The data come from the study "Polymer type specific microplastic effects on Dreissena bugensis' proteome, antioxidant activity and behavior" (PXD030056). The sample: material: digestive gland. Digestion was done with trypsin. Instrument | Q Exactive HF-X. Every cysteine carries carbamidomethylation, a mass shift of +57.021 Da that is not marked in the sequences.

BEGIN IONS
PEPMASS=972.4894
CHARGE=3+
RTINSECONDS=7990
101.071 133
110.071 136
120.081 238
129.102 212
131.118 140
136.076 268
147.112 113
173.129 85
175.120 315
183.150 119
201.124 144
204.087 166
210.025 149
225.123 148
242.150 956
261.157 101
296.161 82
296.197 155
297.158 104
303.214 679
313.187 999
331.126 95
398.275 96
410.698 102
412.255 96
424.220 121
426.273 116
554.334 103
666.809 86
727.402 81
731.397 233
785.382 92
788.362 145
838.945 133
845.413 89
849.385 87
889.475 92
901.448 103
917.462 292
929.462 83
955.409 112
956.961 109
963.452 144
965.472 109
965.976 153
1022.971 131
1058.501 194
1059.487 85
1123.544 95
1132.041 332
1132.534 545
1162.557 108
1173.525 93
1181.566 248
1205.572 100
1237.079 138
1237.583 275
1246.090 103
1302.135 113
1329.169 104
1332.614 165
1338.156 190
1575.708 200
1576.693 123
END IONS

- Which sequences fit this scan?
  IQALQVFADQLIGGEHYDADAIEDKR (0.99)

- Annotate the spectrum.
  101.071 is imm Q, 110.071 is imm H, 120.081 is imm F, 136.076 is imm Y, 175.120 is y(1), 225.123 is b(2)-NH3, 242.150 is b(2), 296.161 is b(3)-NH3, 303.214 is y(2), 313.187 is b(3), 398.275 is a(4), 412.255 is int ALQV, 426.273 is b(4), 554.334 is b(5), 666.809 is y(11)^2, 731.397 is y(6), 788.362 is y(14)^2, 901.448 is y(16)^2, 917.462 is y(8), 956.961 is y(17)-NH3^2, 965.472 is y(17)^2, 965.976 is y(17)^2 M+1, 1022.971 is y(18)^2, 1058.501 is y(19)^2, 1132.041 is y(20)^2, 1132.534 is y(20)^2 M+1, 1181.566 is y(21)^2, 1237.079 is y(22)-NH3^2, 1237.583 is y(22)-NH3^2 M+1, 1302.135 is y(23)^2, 1329.169 is y(24)-NH3^2, 1332.614 is y(11), 1575.708 is y(14)